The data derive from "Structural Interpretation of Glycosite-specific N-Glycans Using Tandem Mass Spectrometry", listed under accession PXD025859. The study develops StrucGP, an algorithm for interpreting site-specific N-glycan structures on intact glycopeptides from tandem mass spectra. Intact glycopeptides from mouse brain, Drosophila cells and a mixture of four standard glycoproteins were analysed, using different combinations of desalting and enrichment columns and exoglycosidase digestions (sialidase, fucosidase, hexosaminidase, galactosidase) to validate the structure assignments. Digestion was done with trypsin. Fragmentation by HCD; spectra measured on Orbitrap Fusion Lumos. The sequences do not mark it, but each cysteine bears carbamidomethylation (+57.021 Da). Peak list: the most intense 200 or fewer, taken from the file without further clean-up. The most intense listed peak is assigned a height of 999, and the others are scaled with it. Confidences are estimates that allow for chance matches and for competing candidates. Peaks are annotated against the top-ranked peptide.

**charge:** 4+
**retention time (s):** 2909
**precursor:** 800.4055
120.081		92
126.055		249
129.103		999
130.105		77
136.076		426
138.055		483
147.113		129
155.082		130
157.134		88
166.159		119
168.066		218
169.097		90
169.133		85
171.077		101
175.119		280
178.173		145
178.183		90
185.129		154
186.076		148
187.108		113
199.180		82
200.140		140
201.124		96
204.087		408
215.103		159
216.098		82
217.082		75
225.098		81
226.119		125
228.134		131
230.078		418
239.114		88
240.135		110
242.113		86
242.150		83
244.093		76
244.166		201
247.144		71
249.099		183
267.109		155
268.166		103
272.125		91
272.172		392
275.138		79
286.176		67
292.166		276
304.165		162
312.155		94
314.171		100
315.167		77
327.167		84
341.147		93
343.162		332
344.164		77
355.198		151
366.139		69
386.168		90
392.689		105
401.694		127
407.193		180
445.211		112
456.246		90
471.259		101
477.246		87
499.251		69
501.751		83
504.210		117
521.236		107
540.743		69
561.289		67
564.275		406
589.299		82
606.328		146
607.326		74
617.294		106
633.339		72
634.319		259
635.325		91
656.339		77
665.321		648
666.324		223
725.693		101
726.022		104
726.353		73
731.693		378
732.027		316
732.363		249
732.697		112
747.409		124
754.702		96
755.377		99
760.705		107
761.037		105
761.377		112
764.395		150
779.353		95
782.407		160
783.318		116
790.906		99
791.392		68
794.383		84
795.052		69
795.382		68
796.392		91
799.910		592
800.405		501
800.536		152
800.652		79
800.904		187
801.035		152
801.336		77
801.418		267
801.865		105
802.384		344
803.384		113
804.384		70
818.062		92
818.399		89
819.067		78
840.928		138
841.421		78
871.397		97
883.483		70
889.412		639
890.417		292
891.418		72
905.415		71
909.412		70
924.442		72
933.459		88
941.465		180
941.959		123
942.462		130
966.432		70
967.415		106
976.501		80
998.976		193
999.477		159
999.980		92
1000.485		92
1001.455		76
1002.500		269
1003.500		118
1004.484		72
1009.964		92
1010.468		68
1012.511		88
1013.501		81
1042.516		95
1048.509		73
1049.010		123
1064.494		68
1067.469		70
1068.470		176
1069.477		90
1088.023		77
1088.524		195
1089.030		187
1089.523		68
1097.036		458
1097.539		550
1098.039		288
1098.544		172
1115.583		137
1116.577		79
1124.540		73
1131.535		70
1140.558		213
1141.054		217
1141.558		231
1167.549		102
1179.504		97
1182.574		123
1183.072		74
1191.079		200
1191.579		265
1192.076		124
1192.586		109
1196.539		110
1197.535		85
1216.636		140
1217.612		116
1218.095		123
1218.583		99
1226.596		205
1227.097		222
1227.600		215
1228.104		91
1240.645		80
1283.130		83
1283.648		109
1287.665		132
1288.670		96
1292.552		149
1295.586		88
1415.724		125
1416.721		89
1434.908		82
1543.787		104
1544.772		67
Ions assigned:
175.119: y1
477.246: y4
564.275: y5
665.321: y6
802.384: y7
401.694: y7^2
889.412: y8
445.211: y8^2
1002.500: y9
501.751: y9^2
1115.583: y10
1216.636: y11
1287.665: y12
1415.724: y13
1543.787: y14
840.928: y15^2
941.465: y17^2
998.976: y18^2
1048.509: y19^2
1097.036: y20^2
731.693: y20^3
1140.558: y21^2
760.705: y21^3
1191.079: y22^2
794.383: y22^3
1226.596: y23^2
818.062: y23^3
1283.130: y24^2
1012.511: y28^3
292.166: b2
407.193: b3
521.236: b4
634.319: b5
747.409: b6
1042.516: b19^2
392.689: y7-H2O^2
871.397: y8-H2O
1088.023: y20-H2O^2
1088.524: y20-NH3^2
1182.574: y22-NH3^2
1218.095: y23-NH3^2
275.138: b2-NH3
504.210: b4-NH3
617.294: b5-NH3
606.328: a5
800.405: p^4
157.134: internal IA-CO
185.129: internal IA
187.108: internal VD-CO
200.140: internal NI-CO
201.124: internal LS
215.103: internal VD
216.098: internal SQ
225.098: internal SH
228.134: internal NI
230.078: internal DN
239.114: internal HT
268.166: internal IAT-H2O
286.176: internal IAT
312.155: internal PVD
343.162: internal DNI
456.246: internal DNII
471.259: internal KDNI
136.076: Imm-Y
344.164: internal DNI isotope
607.326: a5 isotope
635.325: b5 isotope
666.324: y6 isotope
732.027: y20^3 isotope
732.363: y20^3 2nd isotope
732.697: y20^3 3rd isotope
761.037: y21^3 isotope
761.377: y21^3 2nd isotope
800.652: p^4 isotope
800.904: p^4 2nd isotope
803.384: y7 isotope
804.384: y7 2nd isotope
818.399: y23^3 isotope
890.417: y8 isotope
891.418: y8 2nd isotope
941.959: y17^2 isotope
942.462: y17^2 2nd isotope
999.477: y18^2 isotope
999.980: y18^2 2nd isotope
1000.485: y18^2 3rd isotope
1003.500: y9 isotope
1049.010: y19^2 isotope
1089.030: y20-NH3^2 isotope
1089.523: y20-NH3^2 2nd isotope
1097.539: y20^2 isotope
1098.039: y20^2 2nd isotope
1098.544: y20^2 3rd isotope
1116.577: y10 isotope
1141.054: y21^2 isotope
1141.558: y21^2 2nd isotope
1183.072: y22-NH3^2 isotope
1191.579: y22^2 isotope
1192.076: y22^2 2nd isotope
1192.586: y22^2 3rd isotope
1227.097: y23^2 isotope
1227.600: y23^2 2nd isotope
1228.104: y23^2 3rd isotope
1288.670: y12 isotope
1416.721: y13 isotope
Top candidate: YKDNIIATSPVDSNHQQATLLSHTSSSQR, probability 0.99
Formula: C134H216N42O49
Mass error: +7.1 ppm
Explained intensity: 59%
Bonds covered: 25 of 28
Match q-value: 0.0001
Residues the ladder does not order: S13-N14, S26-Q28